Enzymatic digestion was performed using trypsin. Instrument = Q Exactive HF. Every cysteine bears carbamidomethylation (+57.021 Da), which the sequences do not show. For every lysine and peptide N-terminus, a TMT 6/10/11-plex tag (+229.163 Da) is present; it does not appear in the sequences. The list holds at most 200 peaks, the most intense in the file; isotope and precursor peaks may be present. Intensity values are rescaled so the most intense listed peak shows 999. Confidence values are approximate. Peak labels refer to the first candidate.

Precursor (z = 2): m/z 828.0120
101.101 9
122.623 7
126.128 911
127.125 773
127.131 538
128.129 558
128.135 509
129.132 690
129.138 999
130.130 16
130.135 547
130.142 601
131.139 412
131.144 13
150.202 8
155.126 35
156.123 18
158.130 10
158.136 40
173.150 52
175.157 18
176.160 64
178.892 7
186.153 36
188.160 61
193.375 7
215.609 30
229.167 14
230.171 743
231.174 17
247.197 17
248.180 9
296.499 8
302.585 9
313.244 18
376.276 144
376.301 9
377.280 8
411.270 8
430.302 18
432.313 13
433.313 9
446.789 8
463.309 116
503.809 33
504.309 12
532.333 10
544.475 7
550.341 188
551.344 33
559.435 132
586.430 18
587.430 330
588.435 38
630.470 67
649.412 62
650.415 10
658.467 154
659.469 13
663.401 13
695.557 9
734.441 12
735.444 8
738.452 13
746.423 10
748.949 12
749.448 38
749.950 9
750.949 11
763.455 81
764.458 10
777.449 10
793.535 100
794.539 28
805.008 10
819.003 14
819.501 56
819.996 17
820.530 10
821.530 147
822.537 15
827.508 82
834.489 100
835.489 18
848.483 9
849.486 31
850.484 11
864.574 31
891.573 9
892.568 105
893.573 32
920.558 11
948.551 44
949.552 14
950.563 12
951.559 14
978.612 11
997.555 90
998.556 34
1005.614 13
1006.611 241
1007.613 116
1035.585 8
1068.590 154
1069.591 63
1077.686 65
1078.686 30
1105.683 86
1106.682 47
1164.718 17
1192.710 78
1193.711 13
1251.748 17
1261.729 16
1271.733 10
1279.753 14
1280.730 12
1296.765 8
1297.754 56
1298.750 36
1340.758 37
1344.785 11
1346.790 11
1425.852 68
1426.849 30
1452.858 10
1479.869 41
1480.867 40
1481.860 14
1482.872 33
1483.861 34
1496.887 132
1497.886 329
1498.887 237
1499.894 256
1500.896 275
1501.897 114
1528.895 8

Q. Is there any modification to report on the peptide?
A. Negative.

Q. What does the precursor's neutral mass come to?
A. 1654.009 Da, i.e. (m/z − 1.00728) × 2.

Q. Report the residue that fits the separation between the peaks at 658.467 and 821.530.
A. For a gap of 163.063, the match is tyrosine (Y), with residue mass 163.063.

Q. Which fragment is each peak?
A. 126.13 (tag reporter) | 127.13 (tag reporter) | 127.13 (tag reporter) | 128.13 (tag reporter) | 128.14 (tag reporter) | 129.13 (tag reporter) | 129.14 (tag reporter) | 130.13 (tag reporter) | 130.14 (tag reporter) | 130.14 (tag reporter) | 131.14 (tag reporter) | 131.14 (tag reporter) | 230.17 (cleaved tag) | 231.17 (cleaved tag 13C) | 376.28 (y1) | 377.28 (y1 13C) | 446.79 (b4 2+) | 463.31 (y2) | 503.81 (b5 2+) | 504.31 (b5 2+ 13C) | 532.33 (y3-H2O) | 550.34 (y3) | 551.34 (y3 13C) | 559.44 (a1) | 587.43 (b1) | 588.44 (b1 13C) | 630.47 (a2) | 649.41 (y4) | 650.42 (y4 13C) | 658.47 (b2) | 659.47 (b2 13C) | 746.42 (y5-NH3) | 763.46 (y5) | 764.46 (y5 13C) | 793.54 (a3) | 794.54 (a3 13C) | 819.00 (precursor-H2O 2+) | 819.50 (precursor-NH3 2+) | 820.00 (precursor-NH3 2+ 13C) | 821.53 (b3) | 822.54 (b3 13C) | 834.49 (y6) | 835.49 (y6 13C) | 864.57 (a4) | 892.57 (b4) | 893.57 (b4 13C) | 978.61 (a5) | 997.56 (y7) | 998.56 (y7 13C) | 1006.61 (b5) | 1007.61 (b5 13C) | 1068.59 (y8) | 1069.59 (y8 13C) | 1077.69 (a6) | 1078.69 (a6 13C) | 1105.68 (b6) | 1106.68 (b6 13C) | 1164.72 (a7) | 1192.71 (b7) | 1193.71 (b7 13C) | 1251.75 (a8) | 1261.73 (b8-H2O) | 1279.75 (b8)

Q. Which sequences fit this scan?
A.
#1 KAYANVSSK | 99%